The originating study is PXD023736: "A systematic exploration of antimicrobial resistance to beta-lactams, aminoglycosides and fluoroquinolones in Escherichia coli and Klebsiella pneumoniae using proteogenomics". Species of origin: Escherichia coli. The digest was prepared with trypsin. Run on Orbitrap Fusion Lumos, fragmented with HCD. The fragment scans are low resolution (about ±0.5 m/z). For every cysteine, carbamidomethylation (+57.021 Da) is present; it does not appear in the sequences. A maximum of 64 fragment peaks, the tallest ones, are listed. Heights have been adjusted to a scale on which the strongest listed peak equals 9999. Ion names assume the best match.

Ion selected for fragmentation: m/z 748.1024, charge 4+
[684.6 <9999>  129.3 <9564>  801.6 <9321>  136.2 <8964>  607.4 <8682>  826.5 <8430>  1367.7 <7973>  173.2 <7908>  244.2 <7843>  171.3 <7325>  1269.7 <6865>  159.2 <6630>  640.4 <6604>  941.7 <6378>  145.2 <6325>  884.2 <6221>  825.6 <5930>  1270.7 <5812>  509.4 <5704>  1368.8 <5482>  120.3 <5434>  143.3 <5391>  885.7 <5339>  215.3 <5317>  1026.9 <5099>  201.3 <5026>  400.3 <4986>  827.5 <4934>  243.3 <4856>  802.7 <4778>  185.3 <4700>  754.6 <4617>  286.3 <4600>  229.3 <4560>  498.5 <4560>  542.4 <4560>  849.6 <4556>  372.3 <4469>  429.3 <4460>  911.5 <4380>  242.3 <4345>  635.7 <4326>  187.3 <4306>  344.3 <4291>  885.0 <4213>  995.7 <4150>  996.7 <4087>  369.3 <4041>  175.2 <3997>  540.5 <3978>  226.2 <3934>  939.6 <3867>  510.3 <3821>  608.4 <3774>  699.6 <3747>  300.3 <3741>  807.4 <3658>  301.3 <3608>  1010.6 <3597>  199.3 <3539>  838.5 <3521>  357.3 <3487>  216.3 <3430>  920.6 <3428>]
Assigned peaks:
  244.2 y2 +PK
  509.4 y5 +GAH
  640.4 y6 +M
  826.5 y7 +W
  939.6 y8 +L
  1270.7 y11 +MAE
  1367.7 y12 +P
  884.2 y16++
  173.2 b2 +TA
  286.3 b3 +L
  849.6 b8
  1269.7 b23++
  226.2 y2-H2O
  369.3 b4-H2O
  145.2 a2
  136.2 Y immonium
  159.2 W immonium
  827.5 y7 13C
  1368.8 y12 13C
Match: TALTELYGMENPSSQPMAELWMGAHPK - 99%
Chemical formula: C131H201N33O41S3
Intensity explained: 35%
Bonds covered: 12 of 26
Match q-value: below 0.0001
Protein: Mannose-6-phosphate isomerase (manA, P00946)
Neutral mass: 2988.380 Da
Order not shown by the fragments: T1-A2, T4-G8, M9-N11, P12-Q15, M17-E19, A24-H25, P26-K27